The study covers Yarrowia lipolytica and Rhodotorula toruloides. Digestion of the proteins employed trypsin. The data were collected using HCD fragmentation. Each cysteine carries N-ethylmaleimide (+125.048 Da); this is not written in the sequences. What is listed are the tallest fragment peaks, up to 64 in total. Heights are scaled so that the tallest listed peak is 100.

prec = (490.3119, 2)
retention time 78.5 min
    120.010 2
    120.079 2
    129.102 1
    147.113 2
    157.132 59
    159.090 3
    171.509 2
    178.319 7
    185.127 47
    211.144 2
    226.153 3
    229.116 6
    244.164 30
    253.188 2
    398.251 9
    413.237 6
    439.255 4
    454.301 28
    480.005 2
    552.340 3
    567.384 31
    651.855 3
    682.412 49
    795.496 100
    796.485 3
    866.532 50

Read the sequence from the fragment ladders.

From precursor m/z 490.3119 and charge 2+, the neutral mass comes to 978.609 Da.

y series (read from the C-terminus; start 19.018, water plus a proton):
y1 147.113: +128.095 = K
y2 244.164: +97.051 = P
y4 454.301: +210.137 = possibly L/I + P (order not shown)
y5 567.384: +113.083 = L/I
y6 682.412: +115.028 = D
y7 795.496: +113.084 = L/I
y8 866.532: +71.036 = A
Remaining mass between the last y ion and MH+: 113.08 = L/I

We read the b series from the N-terminus, starting from a proton (1.007):
b2 185.127: +184.120 = possibly A + L/I (order not shown)
b4 413.237: +228.110 = possibly D + L/I, or E + V, or M + P (order not shown)

Sequence with mass gaps: LALDL[210.137]PK. Read L as L or I.

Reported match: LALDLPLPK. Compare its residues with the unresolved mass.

PL accounts for the 210.137 gap (calc. 210.137).
The peptide's calculated mass is 978.611 Da.

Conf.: 99%
What each peak is: y_1 (147.113), y_2 (244.164), y_4 (454.301), y_5 (567.384), y_6 (682.412), y_7 (795.496), y_7 2+ (398.251), y_8 (866.532), b_2 (185.127), b_4 (413.237), y_1-H2O (129.102), y_2-H2O (226.153), a_2 (157.132), internal LP (211.144), internal LD (229.116), internal LDLP (439.255)